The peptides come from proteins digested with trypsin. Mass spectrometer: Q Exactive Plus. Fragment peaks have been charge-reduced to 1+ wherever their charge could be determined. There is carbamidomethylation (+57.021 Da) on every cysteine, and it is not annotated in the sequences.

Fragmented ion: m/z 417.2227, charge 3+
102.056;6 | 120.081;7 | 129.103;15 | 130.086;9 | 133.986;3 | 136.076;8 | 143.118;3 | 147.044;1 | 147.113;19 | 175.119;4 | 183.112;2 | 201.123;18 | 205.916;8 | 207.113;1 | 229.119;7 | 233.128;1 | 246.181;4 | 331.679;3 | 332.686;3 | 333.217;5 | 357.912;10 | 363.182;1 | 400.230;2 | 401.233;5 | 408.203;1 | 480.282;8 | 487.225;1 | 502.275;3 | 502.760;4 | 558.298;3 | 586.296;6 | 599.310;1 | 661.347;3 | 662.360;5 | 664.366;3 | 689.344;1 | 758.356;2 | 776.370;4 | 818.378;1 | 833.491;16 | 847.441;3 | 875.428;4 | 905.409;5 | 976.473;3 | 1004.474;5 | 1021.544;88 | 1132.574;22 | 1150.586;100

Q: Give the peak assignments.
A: 147.11 -> y1 +K | 246.18 -> y2 +V | 333.22 -> y3 +S | 480.28 -> y4 +F | 664.37 -> y6 +PS | 332.69 -> y6^2+ | 1021.54 -> y9 +SRN | 1150.59 -> y10 +E | 229.12 -> b2 +VE | 586.30 -> b5 +SRN | 1004.47 -> b9 | 129.10 -> y1-H2O | 130.09 -> y1-NH3 | 502.28 -> y9-H2O^2+ | 502.76 -> y9-NH3^2+ | 1132.57 -> y10-H2O | 201.12 -> a2 | 558.30 -> a5 | 487.23 -> int(ESRN) | 102.06 -> imm E | 120.08 -> imm F

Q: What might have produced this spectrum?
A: VESRNPSFSVK (99%)

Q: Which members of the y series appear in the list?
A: y1, y2, y3, y4, y6, y9 and y10.

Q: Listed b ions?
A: b2, b5 and b9.